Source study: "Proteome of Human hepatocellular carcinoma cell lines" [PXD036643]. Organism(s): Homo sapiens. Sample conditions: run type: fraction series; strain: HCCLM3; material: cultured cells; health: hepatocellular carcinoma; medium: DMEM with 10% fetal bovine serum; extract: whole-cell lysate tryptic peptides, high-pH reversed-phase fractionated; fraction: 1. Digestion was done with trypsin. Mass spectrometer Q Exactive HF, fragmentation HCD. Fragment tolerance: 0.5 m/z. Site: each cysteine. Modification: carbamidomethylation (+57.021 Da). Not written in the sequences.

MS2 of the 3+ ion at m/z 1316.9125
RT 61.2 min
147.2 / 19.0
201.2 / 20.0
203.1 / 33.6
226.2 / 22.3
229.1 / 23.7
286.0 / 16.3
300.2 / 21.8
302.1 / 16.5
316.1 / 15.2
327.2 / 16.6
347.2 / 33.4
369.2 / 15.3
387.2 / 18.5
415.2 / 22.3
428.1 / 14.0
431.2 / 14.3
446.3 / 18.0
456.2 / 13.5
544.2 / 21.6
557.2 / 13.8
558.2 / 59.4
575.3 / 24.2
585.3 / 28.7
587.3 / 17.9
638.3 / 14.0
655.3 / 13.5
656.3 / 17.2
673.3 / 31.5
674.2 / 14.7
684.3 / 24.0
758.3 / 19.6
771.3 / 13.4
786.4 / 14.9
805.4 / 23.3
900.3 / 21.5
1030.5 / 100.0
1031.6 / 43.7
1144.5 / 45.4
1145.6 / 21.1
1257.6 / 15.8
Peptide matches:
- MAVESPSDSAENGQQIMDEPMGEEEINPQTEEVSIK (fairly high, 90%)
Modified residues: none
Molecular formula: C161H258N42O67S3
Monoisotopic mass: 3947.7235 Da
Mass error: -2.0 ppm
Intensity explained: 57%
Backbone bonds with an ion: 12 of 35
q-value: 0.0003
Source protein: Ribosomal protein S6 kinase alpha-3 (RPS6KA3, P51812)
Position in protein: 13-48
Neutral mass: 3947.716 Da
Residues the ladder does not order: M1-A2, S5-E23, P28-Q29, T30-E31, S34-I35
Assignments: y1 (147.2); y3 (347.2); y4 (446.3); y5 (575.3); y7 (805.4); y9 (1030.5); y10 (1144.5); y11 (1257.6); y13^2+ (758.3); b2 (203.1); b3 (302.1); b4 (431.2); y5-18 (557.2); y5-17 (558.2); b7-18 (684.3); a6 (587.3); y9 isotope (1031.6); y10 isotope (1145.6)